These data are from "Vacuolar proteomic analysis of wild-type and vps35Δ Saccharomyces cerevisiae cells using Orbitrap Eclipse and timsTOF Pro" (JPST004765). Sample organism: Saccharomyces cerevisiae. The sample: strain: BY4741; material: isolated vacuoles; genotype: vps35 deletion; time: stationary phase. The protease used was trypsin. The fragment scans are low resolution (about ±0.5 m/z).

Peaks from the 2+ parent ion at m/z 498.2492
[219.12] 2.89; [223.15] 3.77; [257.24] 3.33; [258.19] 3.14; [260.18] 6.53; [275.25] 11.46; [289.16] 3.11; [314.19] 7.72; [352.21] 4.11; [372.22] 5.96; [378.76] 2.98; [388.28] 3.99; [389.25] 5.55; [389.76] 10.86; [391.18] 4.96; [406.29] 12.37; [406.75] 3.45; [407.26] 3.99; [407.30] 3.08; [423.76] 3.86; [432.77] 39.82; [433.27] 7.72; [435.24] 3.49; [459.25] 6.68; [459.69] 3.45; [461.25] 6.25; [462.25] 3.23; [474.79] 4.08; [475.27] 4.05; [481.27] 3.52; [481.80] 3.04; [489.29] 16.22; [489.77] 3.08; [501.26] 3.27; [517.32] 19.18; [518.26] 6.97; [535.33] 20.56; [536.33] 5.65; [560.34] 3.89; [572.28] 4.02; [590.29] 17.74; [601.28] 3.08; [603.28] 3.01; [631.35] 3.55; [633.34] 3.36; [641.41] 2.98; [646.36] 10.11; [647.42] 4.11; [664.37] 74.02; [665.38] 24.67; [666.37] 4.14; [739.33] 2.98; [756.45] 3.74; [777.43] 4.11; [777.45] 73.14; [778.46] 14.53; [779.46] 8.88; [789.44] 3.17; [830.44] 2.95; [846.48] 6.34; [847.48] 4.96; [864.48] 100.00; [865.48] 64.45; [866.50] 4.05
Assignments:
y2 +KK: 275.25
y3 +M: 406.29
y4 +E: 535.33
y5 +E: 664.37
y6 +L: 777.45
y7 +S: 864.48
y7++: 432.77
b2 +MS: 219.12
b4 +LE: 461.25
b5 +E: 590.29
y2-H2O: 257.24
y3-H2O: 388.28
y4-H2O: 517.32
y5-H2O: 646.36
y7-H2O: 846.48
b3-H2O: 314.19
b5-H2O: 572.28
precursor-H2O++: 489.29
y4 iso1: 536.33
y5 iso1: 665.38
y6 iso1: 778.46
y7 iso1: 865.48
Top hit: MSLEEMKK
Match confidence: 0.99
Modified residues: none | Error: +1.1 ppm | Neutral mass: 994.484 Da | Residues whose order the peaks leave open: none